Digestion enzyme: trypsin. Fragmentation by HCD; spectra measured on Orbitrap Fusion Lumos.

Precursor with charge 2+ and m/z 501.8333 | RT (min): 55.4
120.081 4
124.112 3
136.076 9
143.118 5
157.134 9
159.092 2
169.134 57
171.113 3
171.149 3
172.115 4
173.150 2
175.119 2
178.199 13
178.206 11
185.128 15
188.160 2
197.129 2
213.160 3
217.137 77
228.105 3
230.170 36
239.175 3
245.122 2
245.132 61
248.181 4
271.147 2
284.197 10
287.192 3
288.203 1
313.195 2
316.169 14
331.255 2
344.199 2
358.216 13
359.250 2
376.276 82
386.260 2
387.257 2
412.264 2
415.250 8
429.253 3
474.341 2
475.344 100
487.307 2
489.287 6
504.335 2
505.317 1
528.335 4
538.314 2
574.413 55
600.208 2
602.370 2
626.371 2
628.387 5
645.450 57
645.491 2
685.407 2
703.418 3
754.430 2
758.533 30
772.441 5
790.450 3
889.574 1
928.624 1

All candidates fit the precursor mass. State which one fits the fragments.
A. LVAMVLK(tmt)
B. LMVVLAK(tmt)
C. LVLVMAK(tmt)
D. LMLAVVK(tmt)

LMLAVVK(tmt) (D).

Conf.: 99%
Marked peaks: 376.276 is y1, 475.344 is y2, 574.413 is y3, 645.450 is y4, 758.533 is y5, 889.574 is y6, 245.132 is b2, 358.216 is b3, 429.253 is b4, 359.250 is y1-NH3, 217.137 is a2, 143.118 is AV-CO internal, 157.134 is LA-CO internal, 171.113 is AV internal, 185.128 is LA internal, 284.197 is LAV internal, 316.169 is MLA internal, 230.170 is cleaved tag